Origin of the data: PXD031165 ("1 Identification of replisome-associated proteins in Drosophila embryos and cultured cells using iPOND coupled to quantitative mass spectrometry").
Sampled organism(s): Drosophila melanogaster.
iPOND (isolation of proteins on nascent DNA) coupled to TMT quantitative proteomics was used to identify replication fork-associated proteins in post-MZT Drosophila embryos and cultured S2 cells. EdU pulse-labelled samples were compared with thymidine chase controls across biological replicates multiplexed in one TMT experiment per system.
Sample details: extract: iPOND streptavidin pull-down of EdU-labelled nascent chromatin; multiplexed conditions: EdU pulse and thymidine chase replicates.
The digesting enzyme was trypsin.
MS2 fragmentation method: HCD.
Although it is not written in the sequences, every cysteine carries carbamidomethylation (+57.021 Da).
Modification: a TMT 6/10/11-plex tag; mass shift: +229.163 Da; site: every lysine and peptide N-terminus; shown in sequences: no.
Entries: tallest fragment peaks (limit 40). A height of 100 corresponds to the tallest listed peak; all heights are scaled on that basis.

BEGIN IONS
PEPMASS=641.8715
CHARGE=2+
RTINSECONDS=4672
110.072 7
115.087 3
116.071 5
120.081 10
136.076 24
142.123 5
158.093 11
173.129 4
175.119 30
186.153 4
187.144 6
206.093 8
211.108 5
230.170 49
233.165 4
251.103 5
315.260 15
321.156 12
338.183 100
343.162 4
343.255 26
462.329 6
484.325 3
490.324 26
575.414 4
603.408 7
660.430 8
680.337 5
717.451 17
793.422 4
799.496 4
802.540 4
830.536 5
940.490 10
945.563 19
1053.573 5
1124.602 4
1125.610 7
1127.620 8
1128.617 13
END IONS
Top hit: LFIGGLDYR [0.99]
Calculated mass: 1281.7284 Da
Precursor mass error: +0.0 ppm
Bond coverage: 8 of 8
Neutral mass: 1281.728 Da
Peak assignments:
120.081 Imm-F
136.076 Imm-Y
158.093 y(1)-NH3
175.119 y(1)
230.170 tag ion
315.260 a(1)
321.156 y(2)-NH3
338.183 y(2)
343.162 int GGLD
343.255 b(1)
462.329 a(2)
490.324 b(2)
575.414 a(3)
603.408 b(3)
660.430 b(4)
680.337 y(6)
717.451 b(5)
793.422 y(7)
802.540 a(6)
830.536 b(6)
940.490 y(8)
945.563 b(7)